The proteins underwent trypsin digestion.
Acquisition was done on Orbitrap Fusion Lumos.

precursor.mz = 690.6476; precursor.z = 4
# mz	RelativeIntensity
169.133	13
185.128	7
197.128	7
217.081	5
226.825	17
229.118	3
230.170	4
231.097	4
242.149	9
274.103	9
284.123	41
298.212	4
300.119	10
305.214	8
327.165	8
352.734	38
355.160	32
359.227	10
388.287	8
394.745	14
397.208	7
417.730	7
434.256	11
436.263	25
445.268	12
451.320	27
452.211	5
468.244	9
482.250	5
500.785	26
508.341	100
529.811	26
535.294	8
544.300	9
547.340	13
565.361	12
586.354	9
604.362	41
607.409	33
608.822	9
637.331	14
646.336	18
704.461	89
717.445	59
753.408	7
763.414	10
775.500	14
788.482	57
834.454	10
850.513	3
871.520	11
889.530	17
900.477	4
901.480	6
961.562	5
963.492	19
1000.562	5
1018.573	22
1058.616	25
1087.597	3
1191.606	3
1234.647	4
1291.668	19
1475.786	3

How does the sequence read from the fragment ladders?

The precursor sits at m/z 690.6476 with charge 4+, so the neutral mass is 2758.561 Da.

The y series is read from the C-terminus and starts from water plus a proton (19.018):
y1 451.320: +432.302 = K(+304.21)
y2 508.341: +57.021 = G
y3 607.409: +99.068 = V
y4 704.461: +97.052 = P
y5 775.500: +71.039 = A
y ion 961.562: +186.062 = maybe W, or A + D, or E + G; order not shown
y ion 1058.616: +97.054 = P
Last y ion to MH+: 1700.95 = an unread stretch

b series | from N-terminus | start H+ (1.007):
b1 434.256: +433.249 = E with the terminal +304.21
b2 547.340: +113.084 = L/I
b3 604.362: +57.022 = G
b4 717.445: +113.083 = L/I
b5 788.482: +71.037 = A
b6 889.530: +101.048 = T
b7 1018.573: +129.043 = E
b9 1234.647: +216.074 = maybe C + L/I, or D + T, or E + S; order not shown
b10 1291.668: +57.021 = G
b12 1475.786: +184.118 = maybe A + L/I; order not shown

Between the cleavages of b 1475.786 and y 1058.616, by the precursor mass: 226.17 = a mass that would fit L/I + L/I

From these steps alone: [+304.2071]-ELGLATE<gap 216.074>G<gap 184.118><gap 226.17>P<gap 186.062>APVGK[+304.2071]. L is written for L/I.

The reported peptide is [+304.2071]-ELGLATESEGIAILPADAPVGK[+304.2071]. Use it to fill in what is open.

- SE: calculated 216.075, observed 216.074
- IA: calculated 184.121, observed 184.118
- IL: calculated 226.168, observed 226.17
- AD: calculated 186.064, observed 186.062
Peptide mass: 2758.561 Da (calculated).

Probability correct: 0.99
Explained peaks: internal PV-CO 169.133, internal LA 185.128, internal PV 197.128, internal ES 217.081, internal TE 231.097, internal GLA 242.149, internal SEG 274.103, internal PAD 284.123, internal IAI 298.212, cleaved tag 305.214, y4^2 352.734, internal PADA 355.160, internal LPAD 397.208, b1 434.256, y1 451.320, internal PADAP 452.211, y2 508.341, y8^2 529.811, b2 547.340, y9^2 586.354, b3 604.362, y3 607.409, y4 704.461, b4 717.445, y5 775.500, b5 788.482, b6 889.530, y7 961.562, b7-H2O 1000.562, b7 1018.573, y8 1058.616, b8-H2O 1087.597, b9 1234.647, b10 1291.668, b12 1475.786